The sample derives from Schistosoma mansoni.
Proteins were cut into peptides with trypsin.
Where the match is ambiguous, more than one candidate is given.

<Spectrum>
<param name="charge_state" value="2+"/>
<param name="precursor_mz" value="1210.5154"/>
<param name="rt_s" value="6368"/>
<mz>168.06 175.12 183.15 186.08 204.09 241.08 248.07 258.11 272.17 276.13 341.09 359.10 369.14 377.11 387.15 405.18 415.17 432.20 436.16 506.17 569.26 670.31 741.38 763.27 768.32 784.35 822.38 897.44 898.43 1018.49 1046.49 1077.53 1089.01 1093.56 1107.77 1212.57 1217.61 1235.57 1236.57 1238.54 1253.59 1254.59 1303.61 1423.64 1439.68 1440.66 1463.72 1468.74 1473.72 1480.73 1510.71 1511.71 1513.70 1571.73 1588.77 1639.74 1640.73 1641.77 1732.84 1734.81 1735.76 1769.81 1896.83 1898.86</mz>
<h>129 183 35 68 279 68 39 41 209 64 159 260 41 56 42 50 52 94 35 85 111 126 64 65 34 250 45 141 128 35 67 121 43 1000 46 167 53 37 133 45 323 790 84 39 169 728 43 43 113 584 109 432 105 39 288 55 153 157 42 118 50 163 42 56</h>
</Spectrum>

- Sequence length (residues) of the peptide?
  Its length is 19 residues.

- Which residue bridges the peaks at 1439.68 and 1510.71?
  Gap of 71.03 observed, consistent with residue mass 71.04 for alanine (A).

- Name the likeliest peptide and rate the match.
  ESC[Carbamidomethyl]FQEEAWC[Carbamidomethyl]PVINTHC[Carbamidomethyl]PR
Match confidence: very strong, 99%
Other possibilities: none close

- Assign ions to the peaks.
  y1 175.12, y2 272.17, b3-H2O 359.10, b3 377.11, int FQE 405.18, y3 432.20, int C[Carbamidomethyl]FQ 436.16, b4-H2O 506.17, y4 569.26, y5 670.31, b6-H2O 763.27, y6 784.35, y7 897.44, y9 1093.56, y10-H2O 1235.57, y10-NH3 1236.57, y10 1253.59, y11 1439.68, y12 1510.71, y13 1639.74, y15 1896.83